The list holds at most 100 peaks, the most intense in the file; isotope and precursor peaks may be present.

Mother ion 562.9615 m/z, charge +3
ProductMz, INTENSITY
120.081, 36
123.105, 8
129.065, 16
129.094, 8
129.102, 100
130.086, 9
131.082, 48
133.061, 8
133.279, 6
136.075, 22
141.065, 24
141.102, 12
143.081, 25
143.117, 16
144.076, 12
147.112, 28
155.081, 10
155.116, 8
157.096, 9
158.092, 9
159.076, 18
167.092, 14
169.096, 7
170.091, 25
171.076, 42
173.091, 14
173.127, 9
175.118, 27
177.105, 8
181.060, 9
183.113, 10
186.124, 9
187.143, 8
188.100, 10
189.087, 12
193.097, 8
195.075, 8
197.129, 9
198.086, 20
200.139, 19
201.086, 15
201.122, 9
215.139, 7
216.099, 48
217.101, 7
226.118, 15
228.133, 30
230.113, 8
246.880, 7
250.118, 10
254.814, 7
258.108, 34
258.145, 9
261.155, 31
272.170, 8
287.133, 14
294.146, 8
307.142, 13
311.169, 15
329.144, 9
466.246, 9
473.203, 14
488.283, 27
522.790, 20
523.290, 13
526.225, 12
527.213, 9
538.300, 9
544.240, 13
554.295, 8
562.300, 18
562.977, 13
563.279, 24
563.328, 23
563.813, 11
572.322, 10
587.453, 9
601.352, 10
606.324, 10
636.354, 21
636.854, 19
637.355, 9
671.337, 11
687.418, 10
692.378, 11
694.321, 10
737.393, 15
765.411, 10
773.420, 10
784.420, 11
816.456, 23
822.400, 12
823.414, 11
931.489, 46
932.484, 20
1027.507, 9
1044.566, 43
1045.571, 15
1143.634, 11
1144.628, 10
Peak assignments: 147.11 -> y1, 261.16 -> y2, 131.08 -> y2²⁺, 488.28 -> y4, 687.42 -> y6, 816.46 -> y7, 931.49 -> y8, 466.25 -> y8²⁺, 1044.57 -> y9, 522.79 -> y9²⁺, 1143.63 -> y10, 572.32 -> y10²⁺, 636.35 -> y12²⁺, 159.08 -> b1, 216.10 -> b2, 287.13 -> b3, 473.20 -> b5, 544.24 -> b6, 129.10 -> y1-H2O, 130.09 -> y1-NH3, 198.09 -> b2-H2O, 526.23 -> b6-H2O, 188.10 -> a2, 228.13 -> int(GAV), 258.11 -> int(GAE), 329.14 -> int(AEGA), 217.10 -> b2 isotope, 523.29 -> y9²⁺ isotope, 636.85 -> y12²⁺ isotope, 637.36 -> y12²⁺ 2nd isotope, 1045.57 -> y9 isotope, 1144.63 -> y10 isotope
Best candidate: (cam)-TGAEGAVLDEAKNINK, probability 0.85
PTMs: carbamidomethylation on the N-terminus
Formula: C70H119N21O27
Calculated monoisotopic mass: 1685.8584 Da
Mass error: +2.5 ppm
Share of listed intensity explained: 46%
Bond coverage: 13 of 15

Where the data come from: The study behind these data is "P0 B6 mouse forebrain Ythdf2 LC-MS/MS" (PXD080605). The sample was prepared from Mus musculus. Conditions of this sample: strain: C57BL/6; material: forebrain; time: postnatal day 0; genotype: Mettl14 conditional knockout (Nestin-Cre); treatment: Ythdf2 antibody pull-down; extract: co-immunoprecipitation, in-gel digest. The digesting enzyme was trypsin. Acquisition details: instrument Q Exactive Plus, fragmentation HCD.